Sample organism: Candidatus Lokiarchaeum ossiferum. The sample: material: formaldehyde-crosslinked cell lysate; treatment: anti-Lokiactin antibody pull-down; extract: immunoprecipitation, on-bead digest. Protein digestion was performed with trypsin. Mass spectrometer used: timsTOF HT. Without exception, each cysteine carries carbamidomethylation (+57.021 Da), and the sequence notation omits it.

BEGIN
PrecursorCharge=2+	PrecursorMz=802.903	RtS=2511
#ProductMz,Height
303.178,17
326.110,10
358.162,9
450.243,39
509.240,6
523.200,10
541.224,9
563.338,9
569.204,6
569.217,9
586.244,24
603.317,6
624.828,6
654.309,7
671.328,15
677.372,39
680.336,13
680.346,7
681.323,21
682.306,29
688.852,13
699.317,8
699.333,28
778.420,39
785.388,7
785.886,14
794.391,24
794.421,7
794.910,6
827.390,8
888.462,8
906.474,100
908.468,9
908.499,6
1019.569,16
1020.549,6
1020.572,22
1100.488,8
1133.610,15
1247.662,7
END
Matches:
#1 EVENNIQTNLFAGR (99%)
Modified residues: none
Explained intensity: 73%
Cleavages seen: 10 of 13
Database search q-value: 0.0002
Source protein: Transcription regulator TrmB N-terminal domain-containing protein (NEF87_001274, A0ABY6HQY6)
Position in protein: 206-219
Organism: Candidatus Lokiarchaeum
Observed mass: 1603.791 Da
Residues whose order the peaks leave open: E1-V2, A12-R14
Peak assignments:
- y3, 303.178
- b3, 358.162
- y4, 450.243
- y5, 563.338
- b5-NH3, 569.217
- b5, 586.244
- y6, 677.372
- y12-NH3++, 680.336
- b6-H2O, 681.323
- b6-NH3, 682.306
- y12++, 688.852
- b6, 699.333
- y7, 778.420
- parent-NH3++, 794.391
- b7, 827.390
- y8-H2O, 888.462
- y8, 906.474
- y9, 1019.569
- y10, 1133.610
- y11, 1247.662